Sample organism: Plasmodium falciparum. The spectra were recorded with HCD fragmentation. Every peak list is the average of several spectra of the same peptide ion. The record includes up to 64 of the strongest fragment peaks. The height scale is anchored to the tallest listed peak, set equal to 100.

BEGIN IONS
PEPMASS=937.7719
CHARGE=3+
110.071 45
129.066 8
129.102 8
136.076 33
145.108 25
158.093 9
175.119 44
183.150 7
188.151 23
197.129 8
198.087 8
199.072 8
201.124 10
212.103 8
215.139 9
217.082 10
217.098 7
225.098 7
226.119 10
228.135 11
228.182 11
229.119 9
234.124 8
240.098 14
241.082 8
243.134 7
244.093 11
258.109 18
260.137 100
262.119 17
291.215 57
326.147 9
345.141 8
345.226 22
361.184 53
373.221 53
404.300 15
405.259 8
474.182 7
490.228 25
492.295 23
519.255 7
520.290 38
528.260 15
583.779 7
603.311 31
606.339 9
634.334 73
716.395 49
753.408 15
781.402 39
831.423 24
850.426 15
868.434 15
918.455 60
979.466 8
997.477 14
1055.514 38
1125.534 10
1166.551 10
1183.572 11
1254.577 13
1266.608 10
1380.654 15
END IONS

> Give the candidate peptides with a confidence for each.
(+144.10)-DIFNFSEQEINM(+15.99)QHSDILEGER
Estimated probability: 99%

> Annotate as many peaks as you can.
110.071,imm. H
145.108,tag ion
158.093,y1-NH3
175.119,y1
199.072,internal SE-H2O
201.124,internal DI-CO
215.139,internal EI-CO
217.082,internal SE
225.098,internal HS
228.135,internal IN
229.119,internal DI
234.124,internal FN-CO
240.098,internal EQ-H2O
243.134,internal EI
258.109,internal EQ
260.137,b1
262.119,internal FN
345.141,internal SEQ
345.226,a2
361.184,y3
373.221,b2
474.182,internal SEQE
490.228,y4
492.295,a3
519.255,y9-H2O++
520.290,b3
528.260,y9++
583.779,y10-NH3++
603.311,y5
606.339,a4
634.334,b4
716.395,y6
753.408,a5
781.402,b5
831.423,y7
850.426,b6-H2O
868.434,b6
918.455,y8
979.466,b7-H2O
997.477,b7
1055.514,y9
1125.534,b8
1166.551,y10-NH3
1183.572,y10
1254.577,b9
1266.608,y11-CH4SO
1380.654,y12-CH4SO